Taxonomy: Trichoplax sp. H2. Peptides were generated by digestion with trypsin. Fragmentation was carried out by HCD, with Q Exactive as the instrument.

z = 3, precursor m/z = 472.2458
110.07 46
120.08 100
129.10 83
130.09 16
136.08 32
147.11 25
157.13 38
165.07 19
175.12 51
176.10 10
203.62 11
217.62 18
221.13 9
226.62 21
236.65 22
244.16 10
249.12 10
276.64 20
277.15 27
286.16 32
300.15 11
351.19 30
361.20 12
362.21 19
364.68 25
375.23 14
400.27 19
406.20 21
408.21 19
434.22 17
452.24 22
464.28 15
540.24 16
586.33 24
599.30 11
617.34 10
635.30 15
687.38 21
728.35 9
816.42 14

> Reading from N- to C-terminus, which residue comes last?
The residue is arginine (R).

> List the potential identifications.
{"RGHTFETNPSIR": "99%"}

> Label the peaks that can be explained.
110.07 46 immonium H
120.08 100 immonium F
129.10 83 none
130.09 16 none
136.08 32 none
147.11 25 none
157.13 38 none
165.07 19 none
175.12 51 y1
176.10 10 b3^2+
203.62 11 none
217.62 18 b4-18^2+
221.13 9 int(TF-28)
226.62 21 b4^2+
236.65 22 y4^2+
244.16 10 none
249.12 10 int(TF)
276.64 20 none
277.15 27 none
286.16 32 none
300.15 11 b5^2+
351.19 30 b3
361.20 12 none
362.21 19 none
364.68 25 b6^2+
375.23 14 y3
400.27 19 none
406.20 21 b7-18^2+
408.21 19 none
434.22 17 b4-18
452.24 22 b4
464.28 15 none
540.24 16 none
586.33 24 y5
599.30 11 b5
617.34 10 none
635.30 15 none
687.38 21 y6
728.35 9 b6
816.42 14 y7

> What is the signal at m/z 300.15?
The m/z 300.15 peak is b5^2+, meaning the first 5 residues (RGHTF), charge 2+.

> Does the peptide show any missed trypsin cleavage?
1 left uncut: after R1.

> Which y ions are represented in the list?
y1, y3, y4, y5, y6 and y7.